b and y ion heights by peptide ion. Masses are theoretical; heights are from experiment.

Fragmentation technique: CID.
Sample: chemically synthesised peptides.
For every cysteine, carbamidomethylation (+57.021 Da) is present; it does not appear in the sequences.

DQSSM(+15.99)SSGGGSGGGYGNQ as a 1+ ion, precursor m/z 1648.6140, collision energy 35
```
481.2041 (I=5) = y4
595.2471 (I=6) = y6
652.2243 (I=13) = b6
739.2563 (I=20) = b7
796.2778 (I=23) = b8
853.2993 (I=48) = b9
910.3649 (I=85) = y11
997.3970 (I=69) = y12
1054.3741 (I=10) = b12
1084.4290 (I=74) = y13
1111.3956 (I=18) = b13
1168.4171 (I=18) = b14
1231.4644 (I=35) = y14
1318.4965 (I=42) = y15
1331.4805 (I=79) = b15
1388.5020 (I=39) = b16
1405.5284 (I=80) = y16
1502.5448 (I=100) = b17
1533.5870 (I=14) = y17
```

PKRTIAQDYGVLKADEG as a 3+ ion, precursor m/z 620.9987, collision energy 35
```
205.0819 (I=1) = y2
226.1550 (I=2) = b2
242.1555 (I=4) = b4++
260.1241 (I=4) = y5++
320.1089 (I=4) = y3
334.2161 (I=6) = b6++
366.2003 (I=2) = y7++
382.2561 (I=3) = b3
391.1460 (I=3) = y4
394.7111 (I=2) = y8++
398.2454 (I=21) = b7++
455.7589 (I=96) = b8++
476.2427 (I=10) = y9++
483.3038 (I=6) = b4
519.2409 (I=30) = y5
533.7562 (I=10) = y10++
537.2905 (I=100) = b9++
565.8013 (I=40) = b10++
596.3879 (I=59) = b5
597.7855 (I=12) = y11++
615.3355 (I=12) = b11++
632.3250 (I=53) = y6
633.3041 (I=19) = y12++
667.4250 (I=13) = b6
671.8775 (I=39) = b12++
689.8461 (I=2) = y13++
731.3934 (I=25) = y7
735.9250 (I=13) = b13++
740.3699 (I=4) = y14++
771.4435 (I=13) = b14++
788.4149 (I=92) = y8
795.4835 (I=15) = b7
818.4205 (I=16) = y15++
828.9570 (I=55) = b15++
882.4680 (I=8) = y16++
893.4783 (I=20) = b16++
910.5105 (I=14) = b8
951.4782 (I=37) = y9
1066.5051 (I=15) = y10
1073.5739 (I=2) = b9
1130.5953 (I=3) = b10
1229.6637 (I=2) = b11
```

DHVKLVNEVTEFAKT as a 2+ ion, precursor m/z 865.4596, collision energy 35
```
248.1605 (I=2) = y2
253.0931 (I=8) = b2
319.1976 (I=2) = y3
352.1616 (I=24) = b3
462.7373 (I=3) = y8++
466.2660 (I=10) = y4
468.2509 (I=2) = b8++
480.2565 (I=6) = b4
517.7851 (I=1) = b9++
519.7587 (I=2) = y9++
568.3090 (I=2) = b10++
593.3406 (I=14) = b5
595.3086 (I=7) = y5
632.8303 (I=10) = b11++
689.8824 (I=3) = y12++
692.4090 (I=37) = b6
696.3563 (I=14) = y6
706.3644 (I=14) = b12++
739.4167 (I=10) = y13++
741.8830 (I=39) = b13++
795.4247 (I=10) = y7
805.9305 (I=22) = b14++
806.4519 (I=29) = b7
807.9461 (I=100) = y14++
924.4673 (I=8) = y8
935.4945 (I=10) = b8
1034.5629 (I=22) = b9
1038.5103 (I=38) = y9
1135.6106 (I=10) = b10
1137.5786 (I=40) = y10
1250.6627 (I=41) = y11
1264.6532 (I=24) = b11
1378.7577 (I=36) = y12
1411.7216 (I=19) = b12
1477.8260 (I=10) = y13
1482.7587 (I=33) = b13
```

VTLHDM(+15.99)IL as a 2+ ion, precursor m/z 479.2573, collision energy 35
```
201.1234 (I=6) = b2
245.1860 (I=10) = y2
357.1680 (I=8) = b6++
379.1993 (I=1) = y6++
392.2214 (I=4) = y3
413.7100 (I=86) = b7++
429.7231 (I=3) = y7++
451.2664 (I=23) = b4
507.2483 (I=3) = y4
566.2933 (I=6) = b5
644.3073 (I=3) = y5
713.3287 (I=32) = b6
757.3913 (I=14) = y6
826.4128 (I=100) = b7
858.4390 (I=3) = y7
```

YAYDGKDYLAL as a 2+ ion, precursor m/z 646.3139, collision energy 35
```
203.1390 (I=7) = y2
235.1077 (I=9) = b2
398.1711 (I=6) = b3
479.2864 (I=1) = y4
513.1980 (I=9) = b4
529.2637 (I=12) = y9++
545.2480 (I=14) = b9++
564.7822 (I=1) = y10++
570.2195 (I=2) = b5
580.7666 (I=100) = b10++
698.3144 (I=3) = b6
779.4298 (I=9) = y7
813.3414 (I=2) = b7
894.4567 (I=10) = y8
976.4047 (I=4) = b8
1057.5200 (I=23) = y9
1089.4888 (I=30) = b9
1128.5571 (I=1) = y10
1160.5259 (I=12) = b10
```

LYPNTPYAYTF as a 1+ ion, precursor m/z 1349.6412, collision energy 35
```
761.3505 (I=25) = y6
849.4141 (I=2) = b7
862.3981 (I=6) = y7
920.4512 (I=5) = b8
1073.4939 (I=100) = y9
1083.5145 (I=15) = b9
1184.5623 (I=8) = b10
1236.5571 (I=3) = y10
```

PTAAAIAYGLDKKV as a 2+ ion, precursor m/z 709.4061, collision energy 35
```
246.1812 (I=20) = y2
270.1448 (I=11) = b3
341.1819 (I=23) = b4
374.2762 (I=57) = y3
412.2191 (I=38) = b5
489.3031 (I=16) = y4
503.8002 (I=5) = y9++
525.3031 (I=52) = b6
539.3188 (I=4) = y10++
586.8192 (I=5) = b12++
596.3402 (I=47) = b7
602.3872 (I=15) = y5
610.3559 (I=54) = y12++
650.8666 (I=98) = b13++
659.4086 (I=99) = y6
660.8797 (I=71) = y13++
759.4036 (I=25) = b8
816.4250 (I=13) = b9
822.4720 (I=59) = y7
893.5091 (I=100) = y8
929.5091 (I=21) = b10
1006.5931 (I=60) = y9
1044.5360 (I=88) = b11
1077.6302 (I=44) = y10
1148.6674 (I=19) = y11
1172.6310 (I=54) = b12
1219.7045 (I=14) = y12
1320.7522 (I=2) = y13
```

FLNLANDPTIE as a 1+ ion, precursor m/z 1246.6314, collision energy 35
```
459.2449 (I=7) = y4
559.3239 (I=1) = b5
574.2719 (I=3) = y5
673.3668 (I=8) = b6
688.3148 (I=9) = y6
759.3519 (I=2) = y7
788.3937 (I=53) = b7
872.4360 (I=11) = y8
986.4789 (I=24) = y9
1099.5630 (I=100) = y10
```

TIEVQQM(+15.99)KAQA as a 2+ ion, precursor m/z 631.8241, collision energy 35
```
215.1390 (I=5) = b2
218.1135 (I=6) = y2
289.1506 (I=2) = y3
344.1816 (I=10) = b3
410.7027 (I=1) = y7++
417.2456 (I=7) = y4
443.2500 (I=10) = b4
460.2369 (I=2) = y8++
487.7524 (I=4) = b8++
523.2710 (I=17) = b9++
524.7582 (I=21) = y9++
564.2810 (I=7) = y5
571.3086 (I=8) = b5
587.3002 (I=100) = b10++
692.3396 (I=10) = y6
699.3672 (I=4) = b6
820.3982 (I=12) = y7
846.4026 (I=7) = b7
919.4666 (I=15) = y8
974.4976 (I=8) = b8
1045.5347 (I=36) = b9
1048.5092 (I=10) = y9
```

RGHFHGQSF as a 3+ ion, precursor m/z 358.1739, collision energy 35
```
166.0863 (I=31) = y1
214.1299 (I=1) = b2
249.6322 (I=3) = b4++
253.1183 (I=13) = y2
318.1617 (I=5) = b5++
346.6724 (I=66) = b6++
351.1888 (I=2) = b3
410.7017 (I=37) = b7++
430.1959 (I=6) = y7++
454.2177 (I=100) = b8++
498.2572 (I=2) = b4
575.2573 (I=2) = y5
```

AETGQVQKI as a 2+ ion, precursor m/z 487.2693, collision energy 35
```
201.0870 (I=43) = b2
260.1969 (I=79) = y2
302.1347 (I=16) = b3
359.1561 (I=3) = b4
387.2294 (I=57) = y7++
388.2554 (I=30) = y3
421.7220 (I=32) = b8++
451.7507 (I=6) = y8++
586.2831 (I=31) = b6
615.3824 (I=7) = y5
672.4039 (I=37) = y6
714.3417 (I=78) = b7
773.4516 (I=100) = y7
842.4366 (I=36) = b8
```

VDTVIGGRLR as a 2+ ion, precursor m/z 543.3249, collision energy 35
```
175.1190 (I=3) = y1
288.2030 (I=2) = y2
316.1503 (I=3) = b3
336.2192 (I=4) = y6++
385.7534 (I=2) = y7++
415.2187 (I=2) = b4
436.2773 (I=100) = y8++
493.7907 (I=3) = y9++
501.3256 (I=1) = y4
528.3028 (I=3) = b5
558.3470 (I=5) = y5
671.4311 (I=5) = y6
798.4468 (I=2) = b8
911.5309 (I=3) = b9
```

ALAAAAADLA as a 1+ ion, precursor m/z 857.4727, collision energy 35
```
398.2398 (I=2) = b5
469.2769 (I=6) = b6
531.2773 (I=2) = y6
540.3140 (I=9) = b7
602.3144 (I=1) = y7
655.3409 (I=27) = b8
768.4250 (I=100) = b9
```

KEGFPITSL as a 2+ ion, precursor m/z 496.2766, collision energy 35
```
219.1339 (I=37) = y2
258.1448 (I=8) = b2
315.1663 (I=1) = b3
320.1816 (I=27) = y3
387.2133 (I=5) = b7++
430.7292 (I=15) = b8++
433.2657 (I=2) = y4
462.2347 (I=100) = b4
530.3184 (I=96) = y5
559.2875 (I=3) = b5
672.3715 (I=57) = b6
677.3868 (I=2) = y6
734.4083 (I=4) = y7
773.4192 (I=64) = b7
860.4512 (I=27) = b8
```